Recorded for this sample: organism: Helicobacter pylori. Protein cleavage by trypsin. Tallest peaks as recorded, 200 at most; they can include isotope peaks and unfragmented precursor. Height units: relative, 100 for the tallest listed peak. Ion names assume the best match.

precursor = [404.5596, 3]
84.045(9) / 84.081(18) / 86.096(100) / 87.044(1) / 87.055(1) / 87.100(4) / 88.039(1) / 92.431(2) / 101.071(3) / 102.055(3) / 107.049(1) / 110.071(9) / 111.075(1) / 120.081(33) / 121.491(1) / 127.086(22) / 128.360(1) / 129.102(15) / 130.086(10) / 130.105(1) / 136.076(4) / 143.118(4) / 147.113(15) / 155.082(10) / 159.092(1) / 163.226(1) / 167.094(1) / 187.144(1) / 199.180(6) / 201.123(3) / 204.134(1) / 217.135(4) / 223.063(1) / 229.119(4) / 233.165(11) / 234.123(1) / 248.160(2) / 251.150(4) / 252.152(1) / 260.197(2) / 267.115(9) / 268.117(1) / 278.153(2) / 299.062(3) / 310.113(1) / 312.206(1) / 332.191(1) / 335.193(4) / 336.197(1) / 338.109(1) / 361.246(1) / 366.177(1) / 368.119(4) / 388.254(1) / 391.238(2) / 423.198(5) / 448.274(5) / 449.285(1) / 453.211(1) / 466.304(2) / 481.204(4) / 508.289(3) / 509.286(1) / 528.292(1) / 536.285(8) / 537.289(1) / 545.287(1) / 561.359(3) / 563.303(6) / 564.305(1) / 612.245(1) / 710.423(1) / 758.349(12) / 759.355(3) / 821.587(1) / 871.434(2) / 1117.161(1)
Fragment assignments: 147.11 y(1); 248.16 y(2); 335.19 y(3); 448.27 y(4); 563.30 y(5); 251.15 b(2); 366.18 b(3); 423.20 b(4); 536.29 b(5); 129.10 y(1)-H2O; 130.09 y(1)-NH3; 159.09 y(3)-H2O^2+; 545.29 y(5)-H2O; 508.29 a(5); 201.12 int. LS; 229.12 int. LD; 310.11 int. HN(+0.98)G; 84.08 Imm-K-NH3; 86.10 Imm-L/I; 88.04 Imm-D; 110.07 Imm-H; 87.10 Imm-L/I isotope; 111.08 Imm-H isotope; 130.11 y(1)-H2O isotope; 252.15 b(2) isotope; 336.20 y(3) isotope; 537.29 b(5) isotope; 564.31 y(5) isotope
Sequence: IHN(+0.98)GLLDLSTK 0.99
Mass error: +1.0 ppm; Cleavages seen: 9 of 10; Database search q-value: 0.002